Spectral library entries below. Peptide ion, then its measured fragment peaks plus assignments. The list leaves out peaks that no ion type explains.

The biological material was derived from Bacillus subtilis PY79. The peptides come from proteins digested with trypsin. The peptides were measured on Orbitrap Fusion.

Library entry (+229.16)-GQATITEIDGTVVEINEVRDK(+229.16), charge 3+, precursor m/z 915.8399
197.129 12 internal-TI-H2O
215.139 8 internal-TI
229.119 8 internal-ID
230.171 91 intact tag
231.098 12 internal-TE
287.192 17 b1
376.277 57 y1
387.256 15 a2
415.251 41 b2
458.294 14 a3
486.289 36 b3
491.304 13 y2
543.310 10 y7-NH3++
559.342 14 a4
569.326 15 b4-H2O
587.336 82 b4
630.379 12 y3-NH3
672.426 17 a5
682.411 10 b5-H2O
700.421 57 b5
729.448 7 y4-NH3
746.474 37 y4
783.458 38 b6-H2O
801.468 51 b6
851.961 12 y13++
902.516 9 a7
908.506 9 y14++
912.500 39 b7-H2O
930.511 75 b7
972.533 16 y6-NH3
989.559 20 y6
1043.595 18 b8
1085.616 11 y7-NH3
1102.643 53 y7
1158.621 42 b9
1215.646 15 b10
1231.684 48 y8
1298.680 21 b11-H2O
1313.730 9 y9-NH3
1316.692 13 b11
1330.753 46 y9
1587.888 100 y12
1702.916 9 y13
1945.032 14 y15
2260.225 9 y18
Confidence in the match: near certain